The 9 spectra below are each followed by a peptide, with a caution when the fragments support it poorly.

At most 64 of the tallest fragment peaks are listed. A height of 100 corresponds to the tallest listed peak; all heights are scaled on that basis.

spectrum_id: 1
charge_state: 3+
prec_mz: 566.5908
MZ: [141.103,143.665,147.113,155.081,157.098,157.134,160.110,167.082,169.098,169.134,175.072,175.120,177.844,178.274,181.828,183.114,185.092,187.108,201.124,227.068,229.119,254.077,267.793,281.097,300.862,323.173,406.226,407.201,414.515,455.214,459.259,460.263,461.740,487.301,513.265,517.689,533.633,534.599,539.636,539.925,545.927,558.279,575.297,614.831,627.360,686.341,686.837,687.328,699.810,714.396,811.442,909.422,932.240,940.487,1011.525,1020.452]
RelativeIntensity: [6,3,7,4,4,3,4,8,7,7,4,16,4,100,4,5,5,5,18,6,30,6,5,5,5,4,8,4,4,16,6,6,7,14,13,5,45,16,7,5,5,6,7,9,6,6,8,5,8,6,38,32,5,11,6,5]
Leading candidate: IDAGTMAEPSAS[+79.9663]PSKR (prob. 95%)
Modified residues: phosphorylation on S12
Intensity explained: 39%
Ions assigned:
* 175.120 = y1
* 487.301 = y4
* 909.422 = y8
* 455.214 = y8^2
* 699.810 = y13^2
* 229.119 = b2
* 627.360 = y6-H3PO4
* 714.396 = y7-H3PO4
* 811.442 = y8-H3PO4
* 406.226 = y8-H3PO4^2
* 940.487 = y9-H3PO4
* 1020.452 = y9-H2O
* 1011.525 = y10-H3PO4
* 686.341 = y14-H3PO4^2
* 201.124 = a2
* 686.837 = y14-H3PO4^2+i
* 687.328 = y14-H3PO4^2+2i

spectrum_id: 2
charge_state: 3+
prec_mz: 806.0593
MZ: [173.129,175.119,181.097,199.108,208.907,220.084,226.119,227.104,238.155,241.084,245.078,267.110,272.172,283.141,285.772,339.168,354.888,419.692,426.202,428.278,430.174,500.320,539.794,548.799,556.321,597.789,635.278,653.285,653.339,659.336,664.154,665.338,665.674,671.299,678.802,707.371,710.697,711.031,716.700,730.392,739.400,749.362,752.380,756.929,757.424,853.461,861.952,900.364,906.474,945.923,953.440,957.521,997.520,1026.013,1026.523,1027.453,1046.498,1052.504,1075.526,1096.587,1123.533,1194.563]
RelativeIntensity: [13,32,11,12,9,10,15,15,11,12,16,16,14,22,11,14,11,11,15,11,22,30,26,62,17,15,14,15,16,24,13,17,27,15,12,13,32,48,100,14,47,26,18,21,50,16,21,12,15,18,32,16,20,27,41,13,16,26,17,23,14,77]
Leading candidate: unknown

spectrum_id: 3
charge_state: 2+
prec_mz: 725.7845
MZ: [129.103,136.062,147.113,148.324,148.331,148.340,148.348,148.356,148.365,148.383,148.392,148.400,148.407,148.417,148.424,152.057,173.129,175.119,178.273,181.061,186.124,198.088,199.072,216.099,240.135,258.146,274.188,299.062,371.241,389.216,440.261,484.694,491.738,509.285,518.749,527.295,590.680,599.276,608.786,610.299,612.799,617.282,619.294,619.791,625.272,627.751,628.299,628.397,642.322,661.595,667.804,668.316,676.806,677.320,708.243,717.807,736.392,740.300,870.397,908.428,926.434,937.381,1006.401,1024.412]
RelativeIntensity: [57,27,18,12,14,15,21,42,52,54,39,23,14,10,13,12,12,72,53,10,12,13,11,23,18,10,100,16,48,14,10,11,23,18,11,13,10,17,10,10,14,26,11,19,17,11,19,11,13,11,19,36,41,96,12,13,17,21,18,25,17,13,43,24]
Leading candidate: LSQSS[+79.9663]QDSS[+79.9663]PVR (prob. 70%) or LSQS[+79.9663]SQDSS[+79.9663]PVR (prob. 25%)
Ions assigned (top candidate):
* 175.119 = y1
* 274.188 = y2
* 371.241 = y3
* 625.272 = y5
* 740.300 = y6
* 440.261 = y4-H3PO4
* 527.295 = y5-H3PO4
* 642.322 = y6-H3PO4
* 937.381 = y8-H3PO4
* 1024.412 = y9-H3PO4
* 173.129 = a2

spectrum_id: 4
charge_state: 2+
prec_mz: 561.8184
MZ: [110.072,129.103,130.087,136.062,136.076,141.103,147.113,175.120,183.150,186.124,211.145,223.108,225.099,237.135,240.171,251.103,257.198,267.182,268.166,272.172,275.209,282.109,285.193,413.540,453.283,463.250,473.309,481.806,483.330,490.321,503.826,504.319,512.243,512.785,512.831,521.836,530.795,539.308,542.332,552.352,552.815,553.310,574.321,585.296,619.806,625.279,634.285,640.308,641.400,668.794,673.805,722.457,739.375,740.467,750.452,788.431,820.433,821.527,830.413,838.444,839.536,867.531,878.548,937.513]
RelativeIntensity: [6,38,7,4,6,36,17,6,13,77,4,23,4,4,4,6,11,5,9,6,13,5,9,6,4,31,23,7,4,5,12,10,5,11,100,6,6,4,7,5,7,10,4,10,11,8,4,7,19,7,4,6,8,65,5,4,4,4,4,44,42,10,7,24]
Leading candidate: unknown

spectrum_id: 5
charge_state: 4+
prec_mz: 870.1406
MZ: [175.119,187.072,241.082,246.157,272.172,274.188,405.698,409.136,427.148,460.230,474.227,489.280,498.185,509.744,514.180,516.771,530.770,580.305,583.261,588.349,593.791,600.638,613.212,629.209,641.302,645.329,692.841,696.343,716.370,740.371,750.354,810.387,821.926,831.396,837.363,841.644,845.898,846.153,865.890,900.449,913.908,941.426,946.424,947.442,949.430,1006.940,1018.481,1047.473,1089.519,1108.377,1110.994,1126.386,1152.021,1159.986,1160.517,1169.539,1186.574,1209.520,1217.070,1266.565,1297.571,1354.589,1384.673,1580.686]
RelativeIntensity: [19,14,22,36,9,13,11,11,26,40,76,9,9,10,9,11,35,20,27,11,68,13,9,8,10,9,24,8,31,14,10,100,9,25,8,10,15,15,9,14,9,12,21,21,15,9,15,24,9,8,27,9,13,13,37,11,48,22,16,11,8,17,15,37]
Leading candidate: RHSSDINHLVTQGRES[+79.9663]PEGSYTDDANQEVR (prob. 85%) or RHSSDINHLVT[+79.9663]QGRESPEGSYTDDANQEVR (prob. 10%)
Modified residues: phosphorylation on S16
Intensity explained: 54%
Ions assigned (top candidate):
* 175.119 = y1
* 274.188 = y2
* 645.329 = y5
* 716.370 = y6
* 831.396 = y7
* 946.424 = y8
* 1047.473 = y9
* 1297.571 = y11
* 1354.589 = y12
* 1580.686 = y14
* 1159.986 = y20^2
* 1209.520 = y21^2
* 583.261 = b5
* 696.343 = b6
* 810.387 = b7
* 405.698 = b7^2
* 947.442 = b8
* 474.227 = b8^2
* 530.770 = b9^2
* 580.305 = b10^2
* 949.430 = b16^2
* 1266.565 = b22^2
* 1110.994 = y20-H3PO4^2
* 1160.517 = y21-H3PO4^2
* 1217.070 = y22-H3PO4^2
* 900.449 = b16-H3PO4^2
* 865.890 = precursor-NH3^4
* 187.072 = int. EG

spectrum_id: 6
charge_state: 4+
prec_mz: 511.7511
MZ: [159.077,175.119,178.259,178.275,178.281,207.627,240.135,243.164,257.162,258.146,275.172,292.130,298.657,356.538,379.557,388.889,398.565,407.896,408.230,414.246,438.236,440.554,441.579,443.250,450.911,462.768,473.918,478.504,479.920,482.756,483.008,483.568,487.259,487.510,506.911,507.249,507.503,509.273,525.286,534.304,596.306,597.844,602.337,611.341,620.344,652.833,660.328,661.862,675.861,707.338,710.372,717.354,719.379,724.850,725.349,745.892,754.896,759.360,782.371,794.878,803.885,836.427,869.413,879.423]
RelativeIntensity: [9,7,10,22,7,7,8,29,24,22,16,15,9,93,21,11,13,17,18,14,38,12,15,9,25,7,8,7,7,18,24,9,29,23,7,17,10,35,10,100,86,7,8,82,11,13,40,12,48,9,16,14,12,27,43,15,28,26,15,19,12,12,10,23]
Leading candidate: RKEVESRLS[+79.9663]PGESAYQK (prob. 95%)
Modified residues: phosphorylation on S9
Intensity explained: 66%
Ions assigned:
* 275.172 = y2
* 438.236 = y3
* 509.273 = y4
* 596.306 = y5
* 298.657 = y5^2
* 725.349 = y6
* 782.371 = y7
* 879.423 = y8
* 414.246 = b3
* 207.627 = b3^2
* 257.162 = b4^2
* 443.250 = b7^2
* 660.328 = b11^2
* 440.554 = b11^3
* 724.850 = b12^2
* 483.568 = b12^3
* 803.885 = b14^2
* 258.146 = y2-NH3
* 707.338 = y6-H2O
* 652.833 = y12-H3PO4^2
* 717.354 = y13-H3PO4^2
* 534.304 = b9-H3PO4^2
* 611.341 = b11-H3PO4^2
* 675.861 = b12-H3PO4^2
* 719.379 = b13-H3PO4^2
* 759.360 = b13-H2O^2
* 754.896 = b14-H3PO4^2
* 794.878 = b14-H2O^2
* 836.427 = b15-H3PO4^2
* 487.259 = precursor-H3PO4^4
* 507.249 = precursor-H2O^4
* 159.077 = int. SA
* 292.130 = int. YQ
* 487.510 = precursor-H3PO4^4+i
* 507.503 = precursor-H2O^4+i

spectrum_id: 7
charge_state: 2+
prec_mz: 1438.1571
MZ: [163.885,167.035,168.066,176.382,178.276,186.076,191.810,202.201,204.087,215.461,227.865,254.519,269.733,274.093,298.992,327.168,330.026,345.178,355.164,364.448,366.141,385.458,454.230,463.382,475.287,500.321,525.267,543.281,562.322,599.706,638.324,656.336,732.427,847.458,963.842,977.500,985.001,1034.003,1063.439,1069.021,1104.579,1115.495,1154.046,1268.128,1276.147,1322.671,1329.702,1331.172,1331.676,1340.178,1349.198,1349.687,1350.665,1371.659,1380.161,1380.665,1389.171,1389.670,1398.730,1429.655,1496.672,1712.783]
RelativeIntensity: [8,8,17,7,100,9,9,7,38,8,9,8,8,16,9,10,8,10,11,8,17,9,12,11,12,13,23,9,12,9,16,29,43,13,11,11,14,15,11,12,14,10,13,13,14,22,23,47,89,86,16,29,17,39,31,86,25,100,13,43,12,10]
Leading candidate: no peptide assigned

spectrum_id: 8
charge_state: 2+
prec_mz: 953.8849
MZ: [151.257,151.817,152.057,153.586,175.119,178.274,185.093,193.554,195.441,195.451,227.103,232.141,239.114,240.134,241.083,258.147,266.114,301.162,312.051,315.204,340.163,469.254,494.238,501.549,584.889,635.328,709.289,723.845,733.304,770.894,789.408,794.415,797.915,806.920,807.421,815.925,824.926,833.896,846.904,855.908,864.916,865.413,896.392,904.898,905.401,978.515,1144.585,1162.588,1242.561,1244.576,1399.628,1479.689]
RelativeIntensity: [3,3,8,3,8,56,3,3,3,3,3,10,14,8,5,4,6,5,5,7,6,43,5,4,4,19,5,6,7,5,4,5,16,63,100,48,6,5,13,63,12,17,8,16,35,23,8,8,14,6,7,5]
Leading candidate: THTTALAGRS[+79.9663]PS[+79.9663]PAS[+79.9663]GR (prob. 85%)
Modified residues: phosphorylation on S10, phosphorylation on S12 and phosphorylation on S15
Intensity explained: 25%
Ions assigned:
* 175.119 = y1
* 232.141 = y2
* 239.114 = b2
* 340.163 = b3
* 301.162 = y3-H3PO4
* 469.254 = y5-H3PO4
* 733.304 = y7-H3PO4
* 494.238 = b5-H2O
* 978.515 = b10-H3PO4
* 1242.561 = b12-H3PO4
* 904.898 = precursor-H3PO4^2
* 905.401 = precursor-H3PO4^2+i

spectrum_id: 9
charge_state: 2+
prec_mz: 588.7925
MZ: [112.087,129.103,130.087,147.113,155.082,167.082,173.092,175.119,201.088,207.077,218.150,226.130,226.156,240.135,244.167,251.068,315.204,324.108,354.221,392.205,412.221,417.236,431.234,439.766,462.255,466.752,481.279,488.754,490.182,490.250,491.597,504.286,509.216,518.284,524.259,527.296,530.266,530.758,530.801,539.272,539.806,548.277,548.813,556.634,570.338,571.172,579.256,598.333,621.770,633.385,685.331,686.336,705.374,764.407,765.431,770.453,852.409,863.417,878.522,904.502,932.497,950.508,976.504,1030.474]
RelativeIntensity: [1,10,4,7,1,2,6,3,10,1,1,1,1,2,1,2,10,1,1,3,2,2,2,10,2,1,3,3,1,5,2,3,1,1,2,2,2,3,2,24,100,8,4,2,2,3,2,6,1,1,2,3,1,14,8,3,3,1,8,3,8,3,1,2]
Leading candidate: AELGRAPS[+79.9663]PAK (prob. 99%)
Modified residues: phosphorylation on S8
Intensity explained: 66%
Ions assigned:
* 147.113 = y1
* 218.150 = y2
* 315.204 = y3
* 579.256 = y5
* 863.417 = y8
* 976.504 = y9
* 488.754 = y9^2
* 201.088 = b2
* 527.296 = b5
* 598.333 = b6
* 1030.474 = b10
* 129.103 = y1-H2O
* 130.087 = y1-NH3
* 481.279 = y5-H3PO4
* 878.522 = y9-H3PO4
* 439.766 = y9-H3PO4^2
* 504.286 = y10-H3PO4^2
* 764.407 = b8-H3PO4
* 431.234 = b9-H3PO4^2
* 932.497 = b10-H3PO4
* 466.752 = b10-H3PO4^2
* 173.092 = a2
* 570.338 = a6
* 539.806 = precursor-H3PO4^2
* 112.087 = imm. R-NH3

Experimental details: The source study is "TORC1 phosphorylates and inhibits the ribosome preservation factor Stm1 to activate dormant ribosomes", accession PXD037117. Species listed for the study: Saccharomyces cerevisiae and Homo sapiens. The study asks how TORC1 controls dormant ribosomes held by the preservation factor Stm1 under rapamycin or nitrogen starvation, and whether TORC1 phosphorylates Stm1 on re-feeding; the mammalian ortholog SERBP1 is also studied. The instrument was Orbitrap Fusion Lumos.